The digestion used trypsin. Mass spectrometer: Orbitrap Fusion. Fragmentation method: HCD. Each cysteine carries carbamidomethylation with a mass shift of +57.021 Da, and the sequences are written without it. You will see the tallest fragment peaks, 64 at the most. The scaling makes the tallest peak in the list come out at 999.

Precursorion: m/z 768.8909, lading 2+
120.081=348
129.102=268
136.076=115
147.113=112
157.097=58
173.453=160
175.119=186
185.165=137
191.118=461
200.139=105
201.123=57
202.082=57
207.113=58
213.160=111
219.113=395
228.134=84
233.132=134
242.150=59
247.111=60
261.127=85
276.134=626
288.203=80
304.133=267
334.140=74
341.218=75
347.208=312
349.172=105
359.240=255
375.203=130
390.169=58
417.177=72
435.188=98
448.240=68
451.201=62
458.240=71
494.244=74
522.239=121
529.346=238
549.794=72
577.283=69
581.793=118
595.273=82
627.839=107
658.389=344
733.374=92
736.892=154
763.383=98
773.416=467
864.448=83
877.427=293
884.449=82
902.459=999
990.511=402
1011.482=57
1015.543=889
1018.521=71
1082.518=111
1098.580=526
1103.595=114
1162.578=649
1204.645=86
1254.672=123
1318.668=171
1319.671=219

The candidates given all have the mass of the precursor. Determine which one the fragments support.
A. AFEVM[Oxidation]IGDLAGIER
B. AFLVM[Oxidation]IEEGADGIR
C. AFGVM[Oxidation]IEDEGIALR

Choice C, AFGVM[Oxidation]IEDEGIALR.

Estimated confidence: near certain, 99%
Annotation: 175.119 is y1, 288.203 is y2, 359.240 is y3, 529.346 is y5, 658.389 is y6, 773.416 is y7, 902.459 is y8, 1015.543 is y9, 1162.578 is y10, 581.793 is y10^2, 1318.668 is y12, 733.374 is y13^2, 219.113 is b2, 276.134 is b3, 375.203 is b4, 522.239 is b5, 884.449 is y8-18, 1098.580 is y10-64, 549.794 is y10-64^2, 1254.672 is y12-64, 458.240 is b5-64, 191.118 is a2, 347.208 is a4, 494.244 is a5, 736.892 is precursor-64^2, 129.102 is GV-28 internal, 157.097 is GV internal, 233.132 is M[Oxidation]I-28 internal, 242.150 is GIA internal, 247.111 is VM[Oxidation] internal, 261.127 is M[Oxidation]I internal, 304.133 is GVM[Oxidation] internal, 390.169 is M[Oxidation]IE internal, 451.201 is FGVM[Oxidation] internal, 120.081 is F immonium, 1319.671 is y12 isotope